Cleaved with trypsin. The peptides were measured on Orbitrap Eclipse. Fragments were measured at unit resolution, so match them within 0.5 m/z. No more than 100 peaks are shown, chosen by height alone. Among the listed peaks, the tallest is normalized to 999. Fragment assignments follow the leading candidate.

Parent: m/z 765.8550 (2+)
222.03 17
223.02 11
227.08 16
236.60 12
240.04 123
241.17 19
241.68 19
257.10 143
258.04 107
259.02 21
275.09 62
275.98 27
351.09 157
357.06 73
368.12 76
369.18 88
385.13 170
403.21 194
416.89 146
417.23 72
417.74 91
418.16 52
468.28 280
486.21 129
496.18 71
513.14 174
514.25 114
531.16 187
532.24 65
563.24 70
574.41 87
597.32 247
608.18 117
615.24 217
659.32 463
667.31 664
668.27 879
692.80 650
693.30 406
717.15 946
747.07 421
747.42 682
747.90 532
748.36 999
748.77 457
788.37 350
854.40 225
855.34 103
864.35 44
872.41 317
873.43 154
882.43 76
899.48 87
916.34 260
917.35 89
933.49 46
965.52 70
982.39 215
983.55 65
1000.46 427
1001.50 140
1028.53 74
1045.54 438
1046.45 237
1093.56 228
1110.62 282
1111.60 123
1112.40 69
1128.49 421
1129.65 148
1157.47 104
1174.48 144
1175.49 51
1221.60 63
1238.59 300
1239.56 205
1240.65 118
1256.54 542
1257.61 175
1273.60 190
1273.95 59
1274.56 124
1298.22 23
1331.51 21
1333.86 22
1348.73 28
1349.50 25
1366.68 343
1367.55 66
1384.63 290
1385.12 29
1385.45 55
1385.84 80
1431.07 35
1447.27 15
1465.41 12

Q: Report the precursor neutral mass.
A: 1529.695 Da, i.e. (m/z − 1.00728) × 2.

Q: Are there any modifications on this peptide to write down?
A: Modifications to report: none.

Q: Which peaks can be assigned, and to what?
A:
275.09	y2+
403.21	y3+
531.16	y4+
659.32	y5+
788.37	y6+
916.34	y7+
1045.54	y8+
1174.48	y9+
1273.60	y10+
486.21	b4+
615.24	b5+
872.41	b7+
1000.46	b8+
1128.49	b9+
1256.54	b10+
1384.63	b11+
257.10	y2-H2O+
385.13	y3-H2O+
899.48	y7-NH3+
1028.53	y8-NH3+
1157.47	y9-NH3+
468.28	b4-H2O+
597.32	b5-H2O+
854.40	b7-H2O+
982.39	b8-H2O+
1238.59	b10-H2O+
1366.68	b11-H2O+
532.24	y4+ M+1
873.43	b7+ M+1
917.35	y7+ M+1
1001.50	b8+ M+1
1046.45	y8+ M+1
1129.65	b9+ M+1
1175.49	y9+ M+1
1257.61	b10+ M+1

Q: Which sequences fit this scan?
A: EKVEEQEQQQQQ (firm, 99%)

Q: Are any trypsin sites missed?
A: 1 altogether: after K2.

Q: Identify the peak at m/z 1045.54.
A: The ion y8+ accounts for m/z 1045.54: the last 8 residues (EQEQQQQQ), charge 1+.